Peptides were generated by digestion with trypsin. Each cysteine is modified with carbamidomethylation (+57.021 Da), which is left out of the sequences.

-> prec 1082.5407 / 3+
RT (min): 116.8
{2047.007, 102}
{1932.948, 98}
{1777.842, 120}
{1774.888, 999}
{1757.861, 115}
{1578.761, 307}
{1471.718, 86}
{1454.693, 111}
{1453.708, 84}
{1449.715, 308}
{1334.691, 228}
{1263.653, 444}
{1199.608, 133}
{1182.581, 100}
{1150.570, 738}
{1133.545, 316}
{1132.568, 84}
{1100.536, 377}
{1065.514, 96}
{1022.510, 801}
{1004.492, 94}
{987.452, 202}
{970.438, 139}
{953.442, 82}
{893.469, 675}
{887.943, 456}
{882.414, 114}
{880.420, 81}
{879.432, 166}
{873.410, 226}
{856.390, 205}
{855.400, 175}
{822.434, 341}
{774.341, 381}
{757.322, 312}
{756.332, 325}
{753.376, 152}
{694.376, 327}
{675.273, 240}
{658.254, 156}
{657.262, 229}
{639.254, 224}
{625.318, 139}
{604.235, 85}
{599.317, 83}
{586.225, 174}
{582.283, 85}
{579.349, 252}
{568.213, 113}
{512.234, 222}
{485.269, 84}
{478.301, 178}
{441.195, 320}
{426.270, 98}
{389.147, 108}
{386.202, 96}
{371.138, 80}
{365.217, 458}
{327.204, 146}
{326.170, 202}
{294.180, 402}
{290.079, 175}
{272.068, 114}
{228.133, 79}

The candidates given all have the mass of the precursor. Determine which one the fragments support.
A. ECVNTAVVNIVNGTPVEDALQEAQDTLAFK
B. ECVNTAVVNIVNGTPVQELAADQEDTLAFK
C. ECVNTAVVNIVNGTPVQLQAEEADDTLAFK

Choose A, ECVNTAVVNIVNGTPVEDALQEAQDTLAFK.

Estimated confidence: very high
Marked peaks:
ion	m/z
internal NI	228.133
b2-H2O	272.068
b2	290.079
y2	294.180
internal PVE	326.170
internal VNI	327.204
y3	365.217
b3-H2O	371.138
internal VNTA	386.202
b3	389.147
internal VVNI	426.270
internal PVED	441.195
y4	478.301
internal PVEDA	512.234
y5	579.349
b5-H2O	586.225
b5	604.235
internal PVEDAL	625.318
b6-H2O	657.262
b6-NH3	658.254
b6	675.273
y6	694.376
b7-H2O	756.332
b7-NH3	757.322
b7	774.341
y7	822.434
b8-H2O	855.400
b8-NH3	856.390
b8	873.410
y16-NH3 2+	879.432
y16 2+	887.943
y8	893.469
b9	987.452
y9-H2O	1004.492
y9	1022.510
b10	1100.536
y10-H2O	1132.568
y10-NH3	1133.545
y10	1150.570
b11-NH3	1182.581
b11	1199.608
y11	1263.653
y12	1334.691
y13	1449.715
b14-H2O	1453.708
b14-NH3	1454.693
b14	1471.718
y14	1578.761
y16-NH3	1757.861
y16	1774.888
y18	1932.948
y19	2047.007